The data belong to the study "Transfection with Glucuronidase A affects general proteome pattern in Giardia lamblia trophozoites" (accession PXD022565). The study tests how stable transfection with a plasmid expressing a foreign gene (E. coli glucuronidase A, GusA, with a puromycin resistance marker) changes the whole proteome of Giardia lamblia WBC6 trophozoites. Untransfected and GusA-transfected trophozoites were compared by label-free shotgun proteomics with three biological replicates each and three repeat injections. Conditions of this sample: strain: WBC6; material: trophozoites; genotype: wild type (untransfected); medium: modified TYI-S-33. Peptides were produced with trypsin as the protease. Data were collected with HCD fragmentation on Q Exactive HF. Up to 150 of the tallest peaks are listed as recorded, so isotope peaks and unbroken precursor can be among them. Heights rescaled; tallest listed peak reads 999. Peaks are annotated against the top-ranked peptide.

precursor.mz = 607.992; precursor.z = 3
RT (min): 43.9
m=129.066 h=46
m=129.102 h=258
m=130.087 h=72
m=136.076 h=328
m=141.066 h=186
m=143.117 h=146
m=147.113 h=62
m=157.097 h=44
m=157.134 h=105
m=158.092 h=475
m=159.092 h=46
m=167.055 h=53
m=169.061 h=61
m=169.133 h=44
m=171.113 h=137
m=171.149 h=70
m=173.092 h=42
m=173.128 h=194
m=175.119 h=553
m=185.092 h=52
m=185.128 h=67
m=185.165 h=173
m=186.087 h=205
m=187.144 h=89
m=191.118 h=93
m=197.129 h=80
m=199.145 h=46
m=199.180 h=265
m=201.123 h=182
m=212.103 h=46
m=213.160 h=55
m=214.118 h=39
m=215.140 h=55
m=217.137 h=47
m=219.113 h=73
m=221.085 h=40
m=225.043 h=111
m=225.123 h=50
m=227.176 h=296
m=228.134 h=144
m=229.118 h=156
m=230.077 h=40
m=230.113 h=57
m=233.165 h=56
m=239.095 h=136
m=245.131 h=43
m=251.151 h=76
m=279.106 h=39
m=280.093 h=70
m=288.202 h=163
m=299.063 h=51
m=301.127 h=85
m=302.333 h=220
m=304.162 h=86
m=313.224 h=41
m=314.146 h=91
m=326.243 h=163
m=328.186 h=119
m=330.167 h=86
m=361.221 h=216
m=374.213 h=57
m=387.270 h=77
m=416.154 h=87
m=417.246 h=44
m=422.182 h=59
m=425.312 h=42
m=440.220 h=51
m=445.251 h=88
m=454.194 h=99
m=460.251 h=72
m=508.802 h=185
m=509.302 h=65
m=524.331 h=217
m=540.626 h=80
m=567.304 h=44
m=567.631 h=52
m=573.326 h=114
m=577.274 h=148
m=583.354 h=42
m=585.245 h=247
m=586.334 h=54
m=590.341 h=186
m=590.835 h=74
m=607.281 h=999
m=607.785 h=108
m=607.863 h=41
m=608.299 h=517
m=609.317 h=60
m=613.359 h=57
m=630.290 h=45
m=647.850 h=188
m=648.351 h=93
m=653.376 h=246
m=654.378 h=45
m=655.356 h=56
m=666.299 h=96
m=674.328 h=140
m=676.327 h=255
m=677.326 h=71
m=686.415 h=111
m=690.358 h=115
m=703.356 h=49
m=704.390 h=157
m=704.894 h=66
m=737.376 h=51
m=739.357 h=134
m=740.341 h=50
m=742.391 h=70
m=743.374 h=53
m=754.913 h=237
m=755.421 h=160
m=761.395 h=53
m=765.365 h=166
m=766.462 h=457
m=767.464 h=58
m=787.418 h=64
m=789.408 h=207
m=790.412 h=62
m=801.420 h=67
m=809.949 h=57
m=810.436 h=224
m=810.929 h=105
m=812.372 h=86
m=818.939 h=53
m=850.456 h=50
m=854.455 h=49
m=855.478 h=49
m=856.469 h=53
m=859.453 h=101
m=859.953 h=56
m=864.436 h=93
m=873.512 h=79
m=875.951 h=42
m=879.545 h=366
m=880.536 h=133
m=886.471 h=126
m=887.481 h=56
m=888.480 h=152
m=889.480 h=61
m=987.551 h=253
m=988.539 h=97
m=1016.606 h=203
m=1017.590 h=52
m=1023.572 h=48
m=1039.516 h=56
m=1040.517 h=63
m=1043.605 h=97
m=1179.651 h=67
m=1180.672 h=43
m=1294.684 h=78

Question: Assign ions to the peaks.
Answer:
- 175.119: y1
- 288.202: y2
- 387.270: y3
- 524.331: y4
- 653.376: y5
- 766.462: y6
- 879.545: y7
- 1016.606: y8
- 508.802: y8^2
- 1179.651: y9
- 590.341: y9^2
- 1294.684: y10
- 647.850: y10^2
- 704.390: y11^2
- 754.913: y12^2
- 818.939: y13^2
- 854.455: y14^2
- 186.087: b2
- 314.146: b3
- 809.949: y13-H2O^2
- 810.436: y13-NH3^2
- 169.061: b2-NH3
- 158.092: a2
- 330.167: internal-TID
- 416.154: internal-DYH
- 136.076: immonium Y
- 509.302: y8^2 M+1
- 648.351: y10^2 M+1
- 654.378: y5 M+1
- 704.894: y11^2 M+1
- 755.421: y12^2 M+1
- 767.464: y6 M+1

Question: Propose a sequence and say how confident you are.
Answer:
#1 NAQTIDYHLLEHVLR (99%)